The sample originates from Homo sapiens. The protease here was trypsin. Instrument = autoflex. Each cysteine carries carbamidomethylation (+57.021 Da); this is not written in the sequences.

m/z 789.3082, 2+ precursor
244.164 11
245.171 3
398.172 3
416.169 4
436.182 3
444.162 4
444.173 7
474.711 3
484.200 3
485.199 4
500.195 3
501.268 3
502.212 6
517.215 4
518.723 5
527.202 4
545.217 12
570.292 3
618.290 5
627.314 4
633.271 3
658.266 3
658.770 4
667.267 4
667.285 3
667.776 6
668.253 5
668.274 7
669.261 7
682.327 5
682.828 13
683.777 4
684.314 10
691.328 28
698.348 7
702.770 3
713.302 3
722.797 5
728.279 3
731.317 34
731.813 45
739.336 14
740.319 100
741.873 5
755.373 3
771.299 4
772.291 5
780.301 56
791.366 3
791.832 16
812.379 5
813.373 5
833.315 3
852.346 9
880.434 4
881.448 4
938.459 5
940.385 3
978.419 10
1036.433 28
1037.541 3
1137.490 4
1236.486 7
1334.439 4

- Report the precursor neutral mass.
  (m/z − 1.00728) × 2 = 1576.602 Da.

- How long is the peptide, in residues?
  It contains 12 residues.

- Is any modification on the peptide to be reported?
  Yes, it bears phosphorylation on S5 and phosphorylation on S8.

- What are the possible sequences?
  1. EDEKS[Phospho]IQS[Phospho]QEPK (99%)

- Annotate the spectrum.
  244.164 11 y2+
245.171 3 ?
398.172 3 ?
416.169 4 ?
436.182 3 ?
444.162 4 ?
444.173 7 ?
474.711 3 ?
484.200 3 b4-H2O+
485.199 4 ?
500.195 3 ?
501.268 3 y4+
502.212 6 b4+
517.215 4 ?
518.723 5 ?
527.202 4 ?
545.217 12 ?
570.292 3 y5-H3PO4+
618.290 5 y10-H3PO4++
627.314 4 ?
633.271 3 ?
658.266 3 y10-H2O++
658.770 4 y10-NH3++
667.267 4 y10++
667.285 3 ?
667.776 6 ?
668.253 5 ?
668.274 7 y5+
669.261 7 ?
682.327 5 ?
682.828 13 ?
683.777 4 ?
684.314 10 b6-H3PO4+
691.328 28 ?
698.348 7 y6-H3PO4+
702.770 3 ?
713.302 3 ?
722.797 5 ?
728.279 3 ?
731.317 34 ?
731.813 45 ?
739.336 14 ?
740.319 100 parent-H3PO4++
741.873 5 ?
755.373 3 ?
771.299 4 ?
772.291 5 ?
780.301 56 parent-H2O++
791.366 3 ?
791.832 16 ?
812.379 5 b7-H3PO4+
813.373 5 ?
833.315 3 ?
852.346 9 ?
880.434 4 ?
881.448 4 ?
938.459 5 ?
940.385 3 ?
978.419 10 y8-H3PO4+
1036.433 28 ?
1037.541 3 ?
1137.490 4 ?
1236.486 7 b10-H3PO4+
1334.439 4 b10+

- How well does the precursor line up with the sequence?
  -2.6 ppm, based on a calculated m/z of 789.3102.